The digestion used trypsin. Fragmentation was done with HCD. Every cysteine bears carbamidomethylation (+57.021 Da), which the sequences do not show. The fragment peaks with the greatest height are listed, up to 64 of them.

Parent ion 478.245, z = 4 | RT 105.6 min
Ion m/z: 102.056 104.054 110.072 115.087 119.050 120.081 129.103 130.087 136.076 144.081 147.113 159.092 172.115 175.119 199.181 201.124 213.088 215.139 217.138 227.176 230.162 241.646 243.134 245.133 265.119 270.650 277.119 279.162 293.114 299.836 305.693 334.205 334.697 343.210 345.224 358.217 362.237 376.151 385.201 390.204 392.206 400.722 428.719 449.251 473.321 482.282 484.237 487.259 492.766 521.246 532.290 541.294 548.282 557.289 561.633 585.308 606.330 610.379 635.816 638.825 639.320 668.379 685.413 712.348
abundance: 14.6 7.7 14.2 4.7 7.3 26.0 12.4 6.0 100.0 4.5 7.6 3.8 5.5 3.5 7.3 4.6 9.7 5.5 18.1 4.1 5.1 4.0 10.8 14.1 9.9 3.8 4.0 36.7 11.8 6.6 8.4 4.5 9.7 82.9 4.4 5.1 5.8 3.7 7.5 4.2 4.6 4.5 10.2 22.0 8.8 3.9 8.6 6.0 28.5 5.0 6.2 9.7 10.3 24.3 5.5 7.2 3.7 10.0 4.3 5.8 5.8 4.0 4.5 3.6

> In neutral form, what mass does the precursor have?
Taking the proton mass 1.00728 off the m/z and then multiplying by 4 gives 1908.951 Da.

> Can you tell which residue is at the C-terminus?
Residue: lysine (K).

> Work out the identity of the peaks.
102.056 -> imm. E; 104.054 -> imm. M; 120.081 -> imm. F; 129.103 -> y1-H2O+; 130.087 -> y1-NH3+; 136.076 -> imm. Y; 147.113 -> y1+; 199.181 -> internal LI-CO; 213.088 -> internal PD; 215.139 -> internal IE-CO; 217.138 -> a2+; 227.176 -> internal LI; 230.162 -> y3++; 243.134 -> internal IE; 245.133 -> b2+; 265.119 -> internal YE-CO; 277.119 -> internal EF; 293.114 -> internal YE; 299.836 -> y7+++; 334.205 -> y5-H2O++; 334.697 -> y5-NH3++; 343.210 -> y5++; 358.217 -> b3+; 390.204 -> internal IEF; 392.206 -> y6-NH3++; 400.722 -> y6++; 449.251 -> y7++; 487.259 -> b4+; 492.766 -> y8++; 548.282 -> y9-H2O++; 557.289 -> y9++; 638.825 -> y10++; 685.413 -> y5+; 712.348 -> y11++

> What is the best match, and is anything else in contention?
{"MLIEFYESPDPERRK": "confident"}

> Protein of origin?
1-acyl-sn-glycerol-3-phosphate acyltransferase epsilon (AGPAT5, Q9NUQ2), residues 291 to 305.

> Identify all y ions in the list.
y1, y3, y5, y6, y7, y8, y9, y10 and y11.